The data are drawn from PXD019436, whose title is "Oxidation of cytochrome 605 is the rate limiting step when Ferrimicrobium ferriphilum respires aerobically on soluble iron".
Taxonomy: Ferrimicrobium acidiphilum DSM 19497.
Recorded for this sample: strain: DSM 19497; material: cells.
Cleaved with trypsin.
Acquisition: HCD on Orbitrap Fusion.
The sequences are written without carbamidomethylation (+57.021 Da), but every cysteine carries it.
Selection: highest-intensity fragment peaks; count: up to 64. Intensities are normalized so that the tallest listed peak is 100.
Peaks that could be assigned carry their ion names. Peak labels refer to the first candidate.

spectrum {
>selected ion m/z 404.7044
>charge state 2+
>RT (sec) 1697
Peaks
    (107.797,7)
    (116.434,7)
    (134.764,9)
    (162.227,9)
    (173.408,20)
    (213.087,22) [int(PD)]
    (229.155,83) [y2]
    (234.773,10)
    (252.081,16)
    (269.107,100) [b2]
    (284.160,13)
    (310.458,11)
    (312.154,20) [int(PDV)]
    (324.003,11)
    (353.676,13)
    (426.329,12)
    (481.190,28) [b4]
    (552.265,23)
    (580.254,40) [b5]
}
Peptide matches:
#1 MHPDVPL (90%)
Modifications: none
Explained intensity: 65%
Bonds covered: 3 of 6
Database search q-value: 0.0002
From protein: Aspartate-semialdehyde dehydrogenase (asd, A0A0D8FTG2)
Position in protein: 102-108
Protein's organism: Ferrimicrobium acidiphilum
Observed mass: 807.394 Da
Specificity: one end was not made by the enzyme
Order taken from the database: M1-H2, P3-D4, P6-L7